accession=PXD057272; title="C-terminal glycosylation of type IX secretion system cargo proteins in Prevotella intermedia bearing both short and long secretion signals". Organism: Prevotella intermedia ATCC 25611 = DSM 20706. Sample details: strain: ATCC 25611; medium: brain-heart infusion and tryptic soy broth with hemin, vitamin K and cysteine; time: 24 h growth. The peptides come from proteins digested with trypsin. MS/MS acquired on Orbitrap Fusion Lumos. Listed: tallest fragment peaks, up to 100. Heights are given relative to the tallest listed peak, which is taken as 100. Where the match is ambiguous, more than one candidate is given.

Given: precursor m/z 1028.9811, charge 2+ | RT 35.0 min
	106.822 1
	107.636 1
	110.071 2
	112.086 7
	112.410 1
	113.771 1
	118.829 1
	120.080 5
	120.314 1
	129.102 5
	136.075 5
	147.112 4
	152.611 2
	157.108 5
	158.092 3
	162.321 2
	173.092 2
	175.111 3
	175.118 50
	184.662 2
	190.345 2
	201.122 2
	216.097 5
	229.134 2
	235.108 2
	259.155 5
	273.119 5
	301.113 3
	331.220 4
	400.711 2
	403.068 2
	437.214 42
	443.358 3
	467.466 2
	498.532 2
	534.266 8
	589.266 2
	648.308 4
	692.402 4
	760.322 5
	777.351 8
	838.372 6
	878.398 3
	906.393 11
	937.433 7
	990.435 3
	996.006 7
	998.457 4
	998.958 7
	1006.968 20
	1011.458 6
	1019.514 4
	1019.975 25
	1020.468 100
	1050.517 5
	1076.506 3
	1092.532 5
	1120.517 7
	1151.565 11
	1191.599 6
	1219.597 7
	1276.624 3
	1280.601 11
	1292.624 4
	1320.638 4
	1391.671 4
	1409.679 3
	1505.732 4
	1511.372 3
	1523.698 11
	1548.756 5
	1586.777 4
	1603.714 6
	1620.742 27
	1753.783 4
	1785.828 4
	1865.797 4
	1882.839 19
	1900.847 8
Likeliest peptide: RFTENEETIVTANDFDR [0.99]
Explained intensity: 75%
Source protein: Protein translocase subunit SecA (secA, A0A0T7APW0)
Precursor neutral mass: 2055.948 Da
What each peak is:
ion	m/z
imm R-NH3	112.086
imm F	120.080
y1-H2O+	157.108
y1-NH3+	158.092
int TA	173.092
y1+	175.118
int VT	201.122
y2-NH3+	273.119
int AND	301.113
y3+	437.214
b4+	534.266
b5+	648.308
b6-NH3+	760.322
b6+	777.351
y7+	838.372
a7+	878.398
b7+	906.393
y8+	937.433
prec-H2O++	1019.975
prec-NH3++	1020.468
y9+	1050.517
a9+	1092.532
b9+	1120.517
y10+	1151.565
a10+	1191.599
b10+	1219.597
y11+	1280.601
b11+	1320.638
b12+	1391.671
b13+	1505.732
y13+	1523.698
b14-NH3+	1603.714
b14+	1620.742
y15+	1753.783
b16-NH3+	1865.797
b16+	1882.839
y16+	1900.847